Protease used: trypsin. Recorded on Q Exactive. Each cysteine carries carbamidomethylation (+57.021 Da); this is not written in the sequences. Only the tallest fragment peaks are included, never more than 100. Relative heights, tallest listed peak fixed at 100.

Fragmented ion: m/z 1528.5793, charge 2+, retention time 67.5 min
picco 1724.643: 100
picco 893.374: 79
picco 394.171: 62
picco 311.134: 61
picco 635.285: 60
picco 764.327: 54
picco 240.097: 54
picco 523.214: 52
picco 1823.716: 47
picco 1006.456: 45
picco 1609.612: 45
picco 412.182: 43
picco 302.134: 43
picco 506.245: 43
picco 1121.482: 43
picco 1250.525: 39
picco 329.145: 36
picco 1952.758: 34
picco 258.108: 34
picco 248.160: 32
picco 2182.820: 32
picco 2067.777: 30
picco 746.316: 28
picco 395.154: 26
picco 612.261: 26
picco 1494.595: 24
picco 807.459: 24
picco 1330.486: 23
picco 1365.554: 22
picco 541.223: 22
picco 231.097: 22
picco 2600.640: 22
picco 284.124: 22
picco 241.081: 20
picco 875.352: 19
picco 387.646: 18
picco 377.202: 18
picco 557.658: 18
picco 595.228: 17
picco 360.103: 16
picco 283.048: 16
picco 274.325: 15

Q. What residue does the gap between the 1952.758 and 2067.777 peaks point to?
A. The two peaks differ by 115.019; this matches aspartate (D), residue mass 115.027.

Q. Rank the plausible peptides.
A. EQATEADEDDEVDDEDEDLEEEEETK
Estimated probability: 99%
Other possibilities: none found

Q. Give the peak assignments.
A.
- internal TE, 231.097
- b(2)-H2O, 240.097
- b(2)-NH3, 241.081
- y(2), 248.160
- b(2), 258.108
- internal ATE-H2O, 284.124
- internal ATE, 302.134
- b(3)-H2O, 311.134
- b(3), 329.145
- internal DED, 360.103
- y(3), 377.202
- b(4)-H2O, 412.182
- y(4), 506.245
- b(5)-H2O, 541.223
- b(6)-H2O, 612.261
- y(5), 635.285
- y(6)-H2O, 746.316
- y(6), 764.327
- y(7), 893.374
- y(8), 1006.456
- y(9), 1121.482
- y(10), 1250.525
- y(11), 1365.554
- y(12), 1494.595
- y(13), 1609.612
- y(14), 1724.643
- y(15), 1823.716
- y(16), 1952.758
- y(17), 2067.777
- y(18), 2182.820

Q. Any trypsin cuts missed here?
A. Missed sites: 0.

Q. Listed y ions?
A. y2, y3, y4, y5, y6, y7, y8, y9, y10, y11, y12, y13, y14, y15, y16, y17 and y18.